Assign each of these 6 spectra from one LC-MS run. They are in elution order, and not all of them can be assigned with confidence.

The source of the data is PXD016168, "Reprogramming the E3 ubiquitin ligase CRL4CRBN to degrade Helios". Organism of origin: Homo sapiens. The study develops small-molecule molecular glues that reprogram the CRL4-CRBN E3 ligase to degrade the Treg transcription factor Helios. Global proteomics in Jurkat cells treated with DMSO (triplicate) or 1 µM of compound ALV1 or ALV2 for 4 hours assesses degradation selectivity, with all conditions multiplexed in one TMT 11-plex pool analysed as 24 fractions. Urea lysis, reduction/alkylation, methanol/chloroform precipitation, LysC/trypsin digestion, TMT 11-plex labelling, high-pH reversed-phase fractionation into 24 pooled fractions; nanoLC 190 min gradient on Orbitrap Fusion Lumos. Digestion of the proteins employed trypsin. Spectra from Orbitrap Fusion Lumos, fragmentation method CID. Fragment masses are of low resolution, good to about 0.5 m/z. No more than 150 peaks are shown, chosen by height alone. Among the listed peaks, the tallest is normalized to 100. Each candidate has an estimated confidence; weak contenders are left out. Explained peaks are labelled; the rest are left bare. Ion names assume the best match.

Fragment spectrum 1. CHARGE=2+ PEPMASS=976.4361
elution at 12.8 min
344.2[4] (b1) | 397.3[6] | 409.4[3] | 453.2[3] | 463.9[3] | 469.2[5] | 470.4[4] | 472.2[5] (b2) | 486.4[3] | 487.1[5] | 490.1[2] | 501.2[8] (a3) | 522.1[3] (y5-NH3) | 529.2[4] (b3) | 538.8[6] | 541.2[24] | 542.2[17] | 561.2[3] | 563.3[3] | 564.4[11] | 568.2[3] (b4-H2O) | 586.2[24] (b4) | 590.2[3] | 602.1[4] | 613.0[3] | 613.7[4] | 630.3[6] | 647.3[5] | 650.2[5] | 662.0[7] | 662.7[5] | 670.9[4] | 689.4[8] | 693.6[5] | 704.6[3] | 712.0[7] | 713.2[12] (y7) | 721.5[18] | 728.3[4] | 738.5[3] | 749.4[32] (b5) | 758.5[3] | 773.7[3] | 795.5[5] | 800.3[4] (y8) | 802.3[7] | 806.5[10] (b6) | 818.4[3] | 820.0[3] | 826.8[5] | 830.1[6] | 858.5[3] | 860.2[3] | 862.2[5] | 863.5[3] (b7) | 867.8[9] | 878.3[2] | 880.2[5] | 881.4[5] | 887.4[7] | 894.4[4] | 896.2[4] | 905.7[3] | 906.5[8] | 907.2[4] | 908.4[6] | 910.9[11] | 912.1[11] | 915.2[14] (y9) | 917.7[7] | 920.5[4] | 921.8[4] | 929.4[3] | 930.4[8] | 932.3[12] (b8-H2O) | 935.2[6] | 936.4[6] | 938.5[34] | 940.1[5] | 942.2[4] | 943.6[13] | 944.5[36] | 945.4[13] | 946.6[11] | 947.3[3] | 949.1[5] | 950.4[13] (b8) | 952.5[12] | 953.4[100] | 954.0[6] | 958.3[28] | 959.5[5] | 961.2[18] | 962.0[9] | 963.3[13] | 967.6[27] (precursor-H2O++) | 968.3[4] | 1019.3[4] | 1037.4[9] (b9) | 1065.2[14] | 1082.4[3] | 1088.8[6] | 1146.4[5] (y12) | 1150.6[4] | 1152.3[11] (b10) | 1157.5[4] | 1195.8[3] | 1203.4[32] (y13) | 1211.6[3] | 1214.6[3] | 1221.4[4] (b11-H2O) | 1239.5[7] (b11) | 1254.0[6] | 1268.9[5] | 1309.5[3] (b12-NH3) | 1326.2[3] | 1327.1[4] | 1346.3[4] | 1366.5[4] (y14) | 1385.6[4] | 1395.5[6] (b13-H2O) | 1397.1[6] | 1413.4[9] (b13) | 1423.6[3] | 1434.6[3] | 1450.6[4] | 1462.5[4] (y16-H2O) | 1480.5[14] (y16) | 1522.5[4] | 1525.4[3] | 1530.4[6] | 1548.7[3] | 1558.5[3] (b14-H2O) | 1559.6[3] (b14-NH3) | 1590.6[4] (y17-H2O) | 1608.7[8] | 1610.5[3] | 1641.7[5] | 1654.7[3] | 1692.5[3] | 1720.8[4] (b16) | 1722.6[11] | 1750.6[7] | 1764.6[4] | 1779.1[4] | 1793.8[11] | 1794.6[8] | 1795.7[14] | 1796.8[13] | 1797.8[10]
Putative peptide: [TMT6plex]-NQGGYGGSSS[Formyl]SSSYGSGR
Probability correct: 0.50
Also possible: [TMT6plex]-NQGGYGGSS[Formyl]SSSSYGSGR, probability 0.30; something else, probability 0.20
The fragments leave the site open.

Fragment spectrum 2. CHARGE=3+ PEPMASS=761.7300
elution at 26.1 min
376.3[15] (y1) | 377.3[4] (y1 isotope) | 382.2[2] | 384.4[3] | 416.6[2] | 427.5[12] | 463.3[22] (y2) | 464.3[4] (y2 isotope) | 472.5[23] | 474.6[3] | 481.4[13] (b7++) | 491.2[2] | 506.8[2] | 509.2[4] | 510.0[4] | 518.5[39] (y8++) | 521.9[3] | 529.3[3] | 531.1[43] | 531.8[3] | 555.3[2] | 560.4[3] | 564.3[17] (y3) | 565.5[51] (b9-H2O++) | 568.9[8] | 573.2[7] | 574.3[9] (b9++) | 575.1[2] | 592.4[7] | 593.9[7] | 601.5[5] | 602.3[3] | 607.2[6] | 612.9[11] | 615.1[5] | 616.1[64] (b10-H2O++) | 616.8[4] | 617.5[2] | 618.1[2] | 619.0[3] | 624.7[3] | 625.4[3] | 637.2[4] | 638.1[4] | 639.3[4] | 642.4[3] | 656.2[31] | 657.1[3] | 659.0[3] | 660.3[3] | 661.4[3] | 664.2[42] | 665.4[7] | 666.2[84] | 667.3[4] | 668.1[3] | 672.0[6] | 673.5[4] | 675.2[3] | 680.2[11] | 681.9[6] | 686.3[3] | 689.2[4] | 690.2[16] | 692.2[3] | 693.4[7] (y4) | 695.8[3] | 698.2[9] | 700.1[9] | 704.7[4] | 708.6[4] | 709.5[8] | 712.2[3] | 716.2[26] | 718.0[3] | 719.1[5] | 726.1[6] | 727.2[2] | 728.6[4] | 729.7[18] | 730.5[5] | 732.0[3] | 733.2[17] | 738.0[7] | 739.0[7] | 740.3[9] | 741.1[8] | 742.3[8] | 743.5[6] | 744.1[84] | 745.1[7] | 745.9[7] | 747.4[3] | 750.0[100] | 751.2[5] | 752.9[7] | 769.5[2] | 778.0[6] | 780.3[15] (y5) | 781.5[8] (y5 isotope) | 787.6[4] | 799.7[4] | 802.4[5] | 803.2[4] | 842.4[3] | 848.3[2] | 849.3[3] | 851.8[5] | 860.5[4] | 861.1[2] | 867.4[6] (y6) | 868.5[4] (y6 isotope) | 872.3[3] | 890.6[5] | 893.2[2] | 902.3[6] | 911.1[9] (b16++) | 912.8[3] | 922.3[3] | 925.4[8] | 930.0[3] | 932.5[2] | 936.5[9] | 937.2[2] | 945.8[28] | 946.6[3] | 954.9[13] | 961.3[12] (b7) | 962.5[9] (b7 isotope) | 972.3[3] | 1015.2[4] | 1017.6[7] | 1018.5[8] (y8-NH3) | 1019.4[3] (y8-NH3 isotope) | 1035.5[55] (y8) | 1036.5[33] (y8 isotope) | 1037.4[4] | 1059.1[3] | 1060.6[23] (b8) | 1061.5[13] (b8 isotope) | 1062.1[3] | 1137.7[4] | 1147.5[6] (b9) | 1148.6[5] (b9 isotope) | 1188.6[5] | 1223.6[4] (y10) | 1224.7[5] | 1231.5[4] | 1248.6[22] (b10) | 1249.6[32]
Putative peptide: [TMT6plex]-QNQ[Deamidated]TTSAVSTPASSETSK[TMT6plex]
Probability correct: 0.45
Also possible: [TMT6plex]-QN[Deamidated]QTTSAVSTPASSETSK[TMT6plex], probability 0.35; [TMT6plex]-Q[Deamidated]NQTTSAVSTPASSETSK[TMT6plex], probability 0.15
The fragments leave the site open.

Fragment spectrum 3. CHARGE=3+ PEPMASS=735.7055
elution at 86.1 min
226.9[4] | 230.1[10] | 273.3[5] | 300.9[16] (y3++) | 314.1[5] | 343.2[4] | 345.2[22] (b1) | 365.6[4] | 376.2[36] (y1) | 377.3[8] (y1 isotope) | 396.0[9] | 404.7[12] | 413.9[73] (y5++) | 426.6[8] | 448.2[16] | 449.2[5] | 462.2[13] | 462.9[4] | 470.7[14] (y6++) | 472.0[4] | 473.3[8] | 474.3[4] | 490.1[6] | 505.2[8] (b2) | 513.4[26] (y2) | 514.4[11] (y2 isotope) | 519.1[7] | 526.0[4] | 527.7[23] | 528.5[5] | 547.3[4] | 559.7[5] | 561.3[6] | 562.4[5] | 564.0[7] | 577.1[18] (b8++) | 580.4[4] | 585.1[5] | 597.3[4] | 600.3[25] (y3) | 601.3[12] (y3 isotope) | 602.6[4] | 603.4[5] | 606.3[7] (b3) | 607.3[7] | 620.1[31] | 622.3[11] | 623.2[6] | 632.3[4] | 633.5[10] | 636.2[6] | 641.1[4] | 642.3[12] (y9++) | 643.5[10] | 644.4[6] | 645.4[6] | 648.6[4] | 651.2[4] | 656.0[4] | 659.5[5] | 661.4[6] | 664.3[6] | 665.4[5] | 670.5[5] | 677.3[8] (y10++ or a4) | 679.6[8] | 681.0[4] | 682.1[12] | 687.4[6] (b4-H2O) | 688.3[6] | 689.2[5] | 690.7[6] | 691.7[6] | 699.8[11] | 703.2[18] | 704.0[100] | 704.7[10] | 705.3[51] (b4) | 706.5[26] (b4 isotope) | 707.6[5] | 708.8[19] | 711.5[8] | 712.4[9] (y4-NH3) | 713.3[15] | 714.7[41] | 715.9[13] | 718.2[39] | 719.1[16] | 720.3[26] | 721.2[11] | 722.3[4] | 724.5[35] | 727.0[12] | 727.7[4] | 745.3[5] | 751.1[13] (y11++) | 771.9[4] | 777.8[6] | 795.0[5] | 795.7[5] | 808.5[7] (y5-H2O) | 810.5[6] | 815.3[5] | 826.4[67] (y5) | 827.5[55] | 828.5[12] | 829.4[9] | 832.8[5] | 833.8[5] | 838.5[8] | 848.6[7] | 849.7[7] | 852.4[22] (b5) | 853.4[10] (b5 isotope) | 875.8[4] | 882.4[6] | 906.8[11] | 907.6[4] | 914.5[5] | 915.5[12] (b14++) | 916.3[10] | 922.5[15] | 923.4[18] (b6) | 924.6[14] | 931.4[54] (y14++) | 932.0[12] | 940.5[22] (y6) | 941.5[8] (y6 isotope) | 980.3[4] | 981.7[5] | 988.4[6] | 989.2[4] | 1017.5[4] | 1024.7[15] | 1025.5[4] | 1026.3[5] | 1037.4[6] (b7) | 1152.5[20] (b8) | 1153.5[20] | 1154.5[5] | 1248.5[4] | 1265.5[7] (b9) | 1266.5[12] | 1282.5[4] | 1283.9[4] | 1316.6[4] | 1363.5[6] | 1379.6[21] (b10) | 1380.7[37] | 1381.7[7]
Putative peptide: [TMT6plex]-N[Deamidated]C[Carbamidomethyl]TVFANDLNPESHK[TMT6plex]
Probability correct: 0.99
Also possible: none in contention

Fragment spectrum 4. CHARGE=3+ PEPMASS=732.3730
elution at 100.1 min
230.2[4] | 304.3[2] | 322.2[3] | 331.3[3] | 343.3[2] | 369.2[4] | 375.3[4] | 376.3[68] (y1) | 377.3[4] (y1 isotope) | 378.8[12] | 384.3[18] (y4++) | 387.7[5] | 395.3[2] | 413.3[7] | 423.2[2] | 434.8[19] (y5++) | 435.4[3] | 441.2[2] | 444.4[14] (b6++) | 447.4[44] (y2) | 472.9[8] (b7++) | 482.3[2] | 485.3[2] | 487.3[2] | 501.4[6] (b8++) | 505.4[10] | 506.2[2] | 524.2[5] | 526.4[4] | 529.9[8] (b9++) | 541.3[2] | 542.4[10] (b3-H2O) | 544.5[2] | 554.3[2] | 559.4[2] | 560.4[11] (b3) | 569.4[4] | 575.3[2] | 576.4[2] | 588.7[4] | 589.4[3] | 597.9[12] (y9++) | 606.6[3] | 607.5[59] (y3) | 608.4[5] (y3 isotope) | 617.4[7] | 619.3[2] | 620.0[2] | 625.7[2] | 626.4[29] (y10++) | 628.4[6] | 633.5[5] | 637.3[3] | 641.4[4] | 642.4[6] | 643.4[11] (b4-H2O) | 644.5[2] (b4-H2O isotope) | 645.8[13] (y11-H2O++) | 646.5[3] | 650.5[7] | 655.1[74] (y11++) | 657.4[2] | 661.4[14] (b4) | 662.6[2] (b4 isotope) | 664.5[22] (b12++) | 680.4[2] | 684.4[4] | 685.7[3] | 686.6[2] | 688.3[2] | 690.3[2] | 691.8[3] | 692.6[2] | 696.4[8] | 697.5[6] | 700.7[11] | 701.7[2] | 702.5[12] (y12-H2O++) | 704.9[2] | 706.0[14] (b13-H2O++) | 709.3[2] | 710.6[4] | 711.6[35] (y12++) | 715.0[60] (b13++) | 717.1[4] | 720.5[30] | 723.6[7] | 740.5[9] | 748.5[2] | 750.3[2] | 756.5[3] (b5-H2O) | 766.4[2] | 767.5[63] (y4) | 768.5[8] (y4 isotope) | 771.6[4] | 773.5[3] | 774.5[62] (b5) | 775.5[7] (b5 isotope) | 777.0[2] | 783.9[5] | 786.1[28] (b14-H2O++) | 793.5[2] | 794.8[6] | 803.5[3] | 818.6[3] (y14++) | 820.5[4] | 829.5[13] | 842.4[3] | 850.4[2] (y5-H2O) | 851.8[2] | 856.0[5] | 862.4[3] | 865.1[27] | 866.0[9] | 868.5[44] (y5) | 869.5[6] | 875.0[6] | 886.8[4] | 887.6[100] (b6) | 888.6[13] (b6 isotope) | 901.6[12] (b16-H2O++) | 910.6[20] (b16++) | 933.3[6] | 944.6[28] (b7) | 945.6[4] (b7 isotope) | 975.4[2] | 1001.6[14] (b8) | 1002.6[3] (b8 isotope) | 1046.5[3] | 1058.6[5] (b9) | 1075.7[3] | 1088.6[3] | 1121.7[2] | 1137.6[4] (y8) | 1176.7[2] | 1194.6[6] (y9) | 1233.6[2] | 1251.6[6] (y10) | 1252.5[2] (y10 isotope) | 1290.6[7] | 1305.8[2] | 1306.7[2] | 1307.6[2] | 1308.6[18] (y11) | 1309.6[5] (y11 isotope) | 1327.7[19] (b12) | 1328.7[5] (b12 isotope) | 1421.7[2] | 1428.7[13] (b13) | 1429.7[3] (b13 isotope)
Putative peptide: [TMT6plex]-GC[Carbamidomethyl]ITIIGGGD[Dehydrated]TATC[Carbamidomethyl]C[Carbamidomethyl]AK[TMT6plex]
Probability correct: 0.50
Also possible: [TMT6plex]-GC[Carbamidomethyl]ITIIGGGDT[Dehydrated]ATC[Carbamidomethyl]C[Carbamidomethyl]AK[TMT6plex], probability 0.40
The fragments leave the site open.

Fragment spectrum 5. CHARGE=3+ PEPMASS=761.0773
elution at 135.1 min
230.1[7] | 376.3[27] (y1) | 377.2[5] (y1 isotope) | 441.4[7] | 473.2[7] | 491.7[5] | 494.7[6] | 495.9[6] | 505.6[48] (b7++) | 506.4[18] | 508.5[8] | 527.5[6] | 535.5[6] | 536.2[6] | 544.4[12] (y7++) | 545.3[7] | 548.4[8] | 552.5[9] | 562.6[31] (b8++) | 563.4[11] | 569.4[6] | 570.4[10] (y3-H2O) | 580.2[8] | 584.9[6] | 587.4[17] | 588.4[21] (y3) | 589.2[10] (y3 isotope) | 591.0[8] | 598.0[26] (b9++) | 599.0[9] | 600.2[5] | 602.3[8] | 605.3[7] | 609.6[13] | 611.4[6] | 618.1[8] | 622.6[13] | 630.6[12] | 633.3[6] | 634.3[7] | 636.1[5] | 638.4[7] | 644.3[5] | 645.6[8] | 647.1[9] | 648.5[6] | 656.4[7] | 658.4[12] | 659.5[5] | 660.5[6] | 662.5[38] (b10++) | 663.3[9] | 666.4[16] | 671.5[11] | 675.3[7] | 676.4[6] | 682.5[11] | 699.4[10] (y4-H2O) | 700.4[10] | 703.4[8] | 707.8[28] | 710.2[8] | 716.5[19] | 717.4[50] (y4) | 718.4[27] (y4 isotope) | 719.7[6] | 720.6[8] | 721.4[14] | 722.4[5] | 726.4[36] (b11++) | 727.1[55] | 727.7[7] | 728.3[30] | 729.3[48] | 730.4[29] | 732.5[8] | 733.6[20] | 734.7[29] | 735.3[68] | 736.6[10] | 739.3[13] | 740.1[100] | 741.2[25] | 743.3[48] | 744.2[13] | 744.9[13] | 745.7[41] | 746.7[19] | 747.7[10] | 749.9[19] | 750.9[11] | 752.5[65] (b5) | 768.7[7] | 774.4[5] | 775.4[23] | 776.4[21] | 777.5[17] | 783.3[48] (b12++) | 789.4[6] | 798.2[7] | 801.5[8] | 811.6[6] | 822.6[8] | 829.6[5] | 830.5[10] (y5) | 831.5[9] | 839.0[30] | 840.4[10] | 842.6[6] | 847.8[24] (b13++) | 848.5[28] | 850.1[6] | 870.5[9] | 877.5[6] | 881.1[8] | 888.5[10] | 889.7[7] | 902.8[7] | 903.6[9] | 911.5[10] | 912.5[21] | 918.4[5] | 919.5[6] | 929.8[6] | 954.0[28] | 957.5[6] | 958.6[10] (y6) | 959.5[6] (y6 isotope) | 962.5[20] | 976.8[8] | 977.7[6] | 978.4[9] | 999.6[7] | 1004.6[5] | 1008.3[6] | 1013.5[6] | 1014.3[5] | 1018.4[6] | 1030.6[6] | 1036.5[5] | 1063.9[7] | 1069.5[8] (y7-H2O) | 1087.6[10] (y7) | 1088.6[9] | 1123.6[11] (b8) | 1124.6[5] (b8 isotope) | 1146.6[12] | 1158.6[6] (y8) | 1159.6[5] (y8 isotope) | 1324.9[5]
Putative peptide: [TMT6plex]-HSQAVEELAEQLEQ[Ammonia-loss]TK[TMT6plex]
Probability correct: 0.70
Also possible: something else, probability 0.30

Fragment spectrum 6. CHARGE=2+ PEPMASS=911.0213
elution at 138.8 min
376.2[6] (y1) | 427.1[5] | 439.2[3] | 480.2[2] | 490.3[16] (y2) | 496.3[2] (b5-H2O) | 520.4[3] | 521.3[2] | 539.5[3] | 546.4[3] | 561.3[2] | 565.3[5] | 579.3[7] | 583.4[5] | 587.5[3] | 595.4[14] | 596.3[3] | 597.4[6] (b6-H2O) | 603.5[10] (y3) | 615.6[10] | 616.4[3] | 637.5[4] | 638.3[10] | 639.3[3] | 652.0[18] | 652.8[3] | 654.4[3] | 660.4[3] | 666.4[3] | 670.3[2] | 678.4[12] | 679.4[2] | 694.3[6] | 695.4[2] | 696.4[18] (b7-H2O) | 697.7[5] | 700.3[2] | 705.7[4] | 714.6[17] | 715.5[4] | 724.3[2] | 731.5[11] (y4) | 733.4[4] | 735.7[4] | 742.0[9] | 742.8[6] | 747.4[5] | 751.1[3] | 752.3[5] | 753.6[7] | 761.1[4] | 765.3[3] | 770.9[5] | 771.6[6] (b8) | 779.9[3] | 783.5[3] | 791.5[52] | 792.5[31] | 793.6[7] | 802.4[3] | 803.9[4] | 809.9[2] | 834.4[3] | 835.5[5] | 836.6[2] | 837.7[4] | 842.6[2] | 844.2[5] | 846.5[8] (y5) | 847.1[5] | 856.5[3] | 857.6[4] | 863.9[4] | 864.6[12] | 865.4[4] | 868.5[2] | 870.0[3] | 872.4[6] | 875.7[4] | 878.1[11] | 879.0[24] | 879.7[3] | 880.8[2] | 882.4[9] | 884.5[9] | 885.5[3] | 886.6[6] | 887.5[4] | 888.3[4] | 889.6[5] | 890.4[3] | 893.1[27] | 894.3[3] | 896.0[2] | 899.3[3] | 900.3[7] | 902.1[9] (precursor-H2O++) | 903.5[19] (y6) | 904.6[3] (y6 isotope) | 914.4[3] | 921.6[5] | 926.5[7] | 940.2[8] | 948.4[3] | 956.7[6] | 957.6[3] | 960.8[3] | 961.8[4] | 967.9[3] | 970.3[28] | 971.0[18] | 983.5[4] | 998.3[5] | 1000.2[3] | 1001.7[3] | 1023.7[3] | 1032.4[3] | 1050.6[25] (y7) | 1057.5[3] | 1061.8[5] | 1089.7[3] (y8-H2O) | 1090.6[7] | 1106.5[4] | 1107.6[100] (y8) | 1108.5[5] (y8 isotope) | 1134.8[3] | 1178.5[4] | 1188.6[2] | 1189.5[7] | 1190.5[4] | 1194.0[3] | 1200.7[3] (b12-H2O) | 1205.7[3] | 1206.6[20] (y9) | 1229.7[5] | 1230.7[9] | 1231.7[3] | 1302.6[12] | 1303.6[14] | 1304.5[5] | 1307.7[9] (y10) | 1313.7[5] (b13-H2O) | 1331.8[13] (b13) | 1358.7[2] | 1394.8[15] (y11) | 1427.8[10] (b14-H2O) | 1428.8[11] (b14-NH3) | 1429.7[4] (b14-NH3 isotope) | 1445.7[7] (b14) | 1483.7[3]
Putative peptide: LTIVSTVGFGDQINK[TMT6plex]
Probability correct: 0.99
Also possible: none in contention